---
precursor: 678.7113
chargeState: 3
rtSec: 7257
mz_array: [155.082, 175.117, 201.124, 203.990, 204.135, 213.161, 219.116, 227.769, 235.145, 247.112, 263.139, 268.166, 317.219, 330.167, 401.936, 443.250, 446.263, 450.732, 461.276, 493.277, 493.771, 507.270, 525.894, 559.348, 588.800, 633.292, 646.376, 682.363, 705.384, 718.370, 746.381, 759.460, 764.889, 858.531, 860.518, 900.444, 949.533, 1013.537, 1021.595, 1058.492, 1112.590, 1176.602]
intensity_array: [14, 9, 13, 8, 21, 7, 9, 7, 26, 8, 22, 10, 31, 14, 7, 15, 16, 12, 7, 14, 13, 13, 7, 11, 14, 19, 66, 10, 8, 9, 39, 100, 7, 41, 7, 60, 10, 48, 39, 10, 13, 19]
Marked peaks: {"y2+ +GK": 204.135, "y3+ +I": 317.219, "y4+ +E": 446.263, "y5+ +L": 559.348, "y6+ +S": 646.376, "y7+ +L": 759.460, "y8+ +V": 858.531, "y9+ +Y": 1021.595, "b2+ +M(ox)V": 247.112, "b5+ +EKE": 633.292, "b6+ +I": 746.381, "b8+ +PG": 900.444, "b8++": 450.732, "b9+ +I": 1013.537, "b9++": 507.270, "b10+ +Y": 1176.602, "b10++": 588.800, "b9-CH4SO+": 949.533, "a2+": 219.116, "PG internal": 155.082, "LS internal": 201.124, "VL internal": 213.161, "YV-CO internal": 235.145, "YV internal": 263.139, "IPG internal": 268.166, "SLE internal": 330.167, "LSLE internal": 443.250}
Peptide: M(ox)VEKEIPGIYVLSLEIGK - near certain
Modifications: oxidation on M1
Molecular formula: C93H156N20O28S
Calculated mass: 2033.1119 Da
Precursor error: +0.1 ppm
Bond coverage: 12 of 17
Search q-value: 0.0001
From protein: Palmitoyl-protein thioesterase 1 (Ppt1, O88531)
Taxon: Mus musculus
Precursor neutral mass: 2033.112 Da

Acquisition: The sample derives from Mus musculus. Enzymatic digestion was performed using trypsin. Mass spectrometer: Orbitrap Exploris 480. Fragmentation method: HCD.